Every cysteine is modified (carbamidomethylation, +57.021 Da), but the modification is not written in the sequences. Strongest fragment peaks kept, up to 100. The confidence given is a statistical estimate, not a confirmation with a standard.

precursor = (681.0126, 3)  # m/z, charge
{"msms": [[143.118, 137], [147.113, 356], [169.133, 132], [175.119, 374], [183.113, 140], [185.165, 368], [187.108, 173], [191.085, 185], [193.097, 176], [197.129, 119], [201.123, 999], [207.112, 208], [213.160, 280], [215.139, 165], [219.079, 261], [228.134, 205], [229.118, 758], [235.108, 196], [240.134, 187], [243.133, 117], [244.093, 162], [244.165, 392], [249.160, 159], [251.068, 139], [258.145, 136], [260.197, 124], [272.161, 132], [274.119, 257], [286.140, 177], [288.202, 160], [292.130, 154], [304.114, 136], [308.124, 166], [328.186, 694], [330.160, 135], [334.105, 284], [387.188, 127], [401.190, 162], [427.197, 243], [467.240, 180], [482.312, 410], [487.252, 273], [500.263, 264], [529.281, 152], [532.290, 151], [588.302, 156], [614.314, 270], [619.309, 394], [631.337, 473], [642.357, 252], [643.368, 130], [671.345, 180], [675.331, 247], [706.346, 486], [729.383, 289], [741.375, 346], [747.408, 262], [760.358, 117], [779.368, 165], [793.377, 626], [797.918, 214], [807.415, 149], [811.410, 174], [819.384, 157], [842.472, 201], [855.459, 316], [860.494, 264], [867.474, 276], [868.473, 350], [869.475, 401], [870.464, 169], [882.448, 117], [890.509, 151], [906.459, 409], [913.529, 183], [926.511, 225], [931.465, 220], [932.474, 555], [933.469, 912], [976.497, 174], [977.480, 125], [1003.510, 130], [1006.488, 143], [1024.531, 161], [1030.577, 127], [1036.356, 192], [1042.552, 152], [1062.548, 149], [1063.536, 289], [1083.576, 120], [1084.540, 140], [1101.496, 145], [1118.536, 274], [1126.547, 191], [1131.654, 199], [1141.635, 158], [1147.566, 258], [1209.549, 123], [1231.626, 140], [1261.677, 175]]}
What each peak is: 175.119 = y1, 288.202 = y2, 855.459 = y7, 926.511 = y8, 532.290 = y9++, 1261.677 = y11, 631.337 = y11++, 741.375 = y13++, 797.918 = y14++, 219.079 = b2, 334.105 = b3, 1147.566 = y10-NH3, 191.085 = a2, 675.331 = precursor-NH3+++
Best candidate: M(+15.99)ADLLGYPTHASHITELR
Est. probability: 0.99
Close rivals: none
Modified residues: oxidation on M1 | Theoretical neutral mass: 2040.0099 Da | Cleavages seen: 10 of 17 | Order not fixed by the main ion series: M1-A2, G6-Y7, P8-T9, S12-E16

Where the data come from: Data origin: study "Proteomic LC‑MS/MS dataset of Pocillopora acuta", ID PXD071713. The analysed material came from Pocillopora acuta. Experimental condition: material: whole larvae (pool of 10); time: stage 4 settler. The sample was digested using trypsin. Instrument: Q Exactive HF (fragmentation by HCD).